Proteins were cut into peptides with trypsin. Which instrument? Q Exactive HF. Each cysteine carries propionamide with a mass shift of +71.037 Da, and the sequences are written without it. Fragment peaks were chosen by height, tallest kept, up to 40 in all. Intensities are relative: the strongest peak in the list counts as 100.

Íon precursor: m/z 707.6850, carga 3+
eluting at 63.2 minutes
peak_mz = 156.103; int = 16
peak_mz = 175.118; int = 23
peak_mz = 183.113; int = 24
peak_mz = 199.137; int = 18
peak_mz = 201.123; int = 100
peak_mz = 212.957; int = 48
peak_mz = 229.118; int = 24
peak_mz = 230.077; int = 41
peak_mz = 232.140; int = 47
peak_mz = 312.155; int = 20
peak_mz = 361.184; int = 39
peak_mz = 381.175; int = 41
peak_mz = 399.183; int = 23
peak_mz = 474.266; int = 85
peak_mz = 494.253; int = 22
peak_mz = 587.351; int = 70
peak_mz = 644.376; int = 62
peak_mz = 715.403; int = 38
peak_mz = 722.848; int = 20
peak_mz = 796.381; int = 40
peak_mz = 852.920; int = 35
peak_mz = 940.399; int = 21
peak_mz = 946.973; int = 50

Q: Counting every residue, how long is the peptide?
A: Residues: 18.

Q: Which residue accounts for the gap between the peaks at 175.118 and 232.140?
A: Gap of 57.022 observed, consistent with residue mass 57.021 for glycine (G).

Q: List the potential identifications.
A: EVTSLFNKDDEQQLLEGR
P(correct): 99%
Also possible: n/a

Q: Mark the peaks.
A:
m/z 175.118: y1
m/z 201.123: a2
m/z 229.118: b2
m/z 232.140: y2
m/z 312.155: b3-18
m/z 361.184: y3
m/z 399.183: b4-18
m/z 474.266: y4
m/z 587.351: y5
m/z 715.403: y6
m/z 722.848: y12^2
m/z 796.381: y13^2
m/z 852.920: y14^2
m/z 946.973: y16^2

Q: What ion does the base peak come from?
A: The peak at m/z 201.123 belongs to a2, i.e. the first 2 residues (EV), charge 1+, minus CO.

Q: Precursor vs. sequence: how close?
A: Theoretical m/z = 707.6868, thus error = -2.5 ppm.

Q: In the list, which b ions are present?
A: b2.